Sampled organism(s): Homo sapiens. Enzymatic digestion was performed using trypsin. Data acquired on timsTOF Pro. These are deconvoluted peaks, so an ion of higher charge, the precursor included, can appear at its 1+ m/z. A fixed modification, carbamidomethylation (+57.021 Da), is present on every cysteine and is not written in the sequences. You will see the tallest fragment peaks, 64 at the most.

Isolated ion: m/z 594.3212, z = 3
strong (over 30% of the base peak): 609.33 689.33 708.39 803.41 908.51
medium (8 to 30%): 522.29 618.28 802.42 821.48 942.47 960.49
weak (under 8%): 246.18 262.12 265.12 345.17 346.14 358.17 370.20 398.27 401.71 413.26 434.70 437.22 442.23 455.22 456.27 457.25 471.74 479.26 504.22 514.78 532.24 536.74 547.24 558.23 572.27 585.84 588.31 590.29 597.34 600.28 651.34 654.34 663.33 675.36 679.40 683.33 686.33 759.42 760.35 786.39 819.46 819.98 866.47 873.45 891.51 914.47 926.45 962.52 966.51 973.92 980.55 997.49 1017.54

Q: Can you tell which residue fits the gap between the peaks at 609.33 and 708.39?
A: Gap of 99.06 observed, consistent with residue mass 99.07 for valine (V).

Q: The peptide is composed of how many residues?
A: Peptide length = 16 residues.

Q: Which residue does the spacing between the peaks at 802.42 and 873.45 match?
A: A residue mass of 71.04, that of alanine (A), matches the observed gap of 71.03.

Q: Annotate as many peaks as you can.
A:
- 246.18: y2
- 522.29: y4
- 609.33: y5
- 708.39: y6
- 821.48: y7
- 908.51: y8
- 358.17: b3
- 455.22: b4
- 618.28: b5
- 689.33: b6
- 345.17: b6++
- 802.42: b7
- 401.71: b7++
- 873.45: b8
- 437.22: b8++
- 960.49: b9
- 962.52: y9-NH3
- 600.28: b5-H2O
- 942.47: b9-H2O
- 471.74: b9-H2O++
- 588.31: prec-H2O+++

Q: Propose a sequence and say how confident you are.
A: KNDPYALASLVSFEVK 99%

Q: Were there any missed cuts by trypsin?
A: The number of missed sites is 1: after K1.

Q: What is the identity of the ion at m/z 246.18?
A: m/z 246.18 is due to y2, that is, the last 2 residues (VK), charge 1+.

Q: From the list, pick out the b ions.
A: b3, b4, b5, b6, b7, b8 and b9.

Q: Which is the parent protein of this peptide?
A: Integrin alpha-8 (ITGA8, P53708), residues 962 to 977.